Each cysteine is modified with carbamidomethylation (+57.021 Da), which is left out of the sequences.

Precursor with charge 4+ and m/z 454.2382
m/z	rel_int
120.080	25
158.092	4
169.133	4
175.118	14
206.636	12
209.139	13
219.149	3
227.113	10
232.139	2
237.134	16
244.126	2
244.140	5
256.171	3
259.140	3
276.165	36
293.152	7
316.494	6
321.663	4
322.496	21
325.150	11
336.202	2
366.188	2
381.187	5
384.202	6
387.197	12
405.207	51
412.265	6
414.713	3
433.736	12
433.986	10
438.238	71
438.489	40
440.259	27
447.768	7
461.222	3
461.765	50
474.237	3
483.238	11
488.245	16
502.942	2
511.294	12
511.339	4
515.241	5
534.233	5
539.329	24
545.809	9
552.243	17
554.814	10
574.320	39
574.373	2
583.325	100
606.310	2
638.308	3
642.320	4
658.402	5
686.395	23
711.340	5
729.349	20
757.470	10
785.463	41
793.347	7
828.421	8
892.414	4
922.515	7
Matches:
- SRPVVFVHVSGPM(ox)ETR (0.99)
Mods: oxidation on M13; Elemental formula: C79H128N24O23S; Bond coverage: 13 of 15; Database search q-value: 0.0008; Taxon: Nitrososphaera viennensis; Neutral mass: 1812.924 Da; Order not shown by the fragments: S1-R2, P3-V4
Interpreted peaks:
y1 +R 175.118
y2 +T 276.165
y3 +E 405.207
y4 +M(ox) 552.243
y5^2 +P 325.150
y7 +SG 793.347
y8 +V 892.414
y9^2 +H 515.241
y11^2 +FV 638.308
b2 +SR 244.140
b4 +PV 440.259
b5 +V 539.329
b6 +F 686.395
b7 +V 785.463
b8 +H 922.515
b8^2 461.765
b9^2 +V 511.294
b10^2 +S 554.814
b11^2 +G 583.325
y1-NH3 158.092
y2-NH3 259.140
y3-H2O 387.197
y4-CH4SO 488.245
y4-H2O 534.233
y5-CH4SO^2 293.152
y6-CH4SO 642.320
y7-CH4SO 729.349
y8-CH4SO 828.421
y9-CH4SO^2 483.238
y11-CH4SO^2 606.310
b2-NH3 227.113
b10-H2O^2 545.809
b11-H2O^2 574.320
a4 412.265
a6 658.402
a7 757.470
parent-CH4SO^4 438.238
VH-CO internal 209.139
VH internal 237.134
VSG internal 244.126
VHV internal 336.202
HVSG internal 381.187
FVH internal 384.202
imm. F 120.080
parent-CH4SO^4 iso1 438.489

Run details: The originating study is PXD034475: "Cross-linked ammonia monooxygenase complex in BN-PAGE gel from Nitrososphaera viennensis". The sample is from Nitrososphaera viennensis EN76. The digestion used trypsin. The fragmentation method was HCD, and the measurements were made on Q Exactive HF.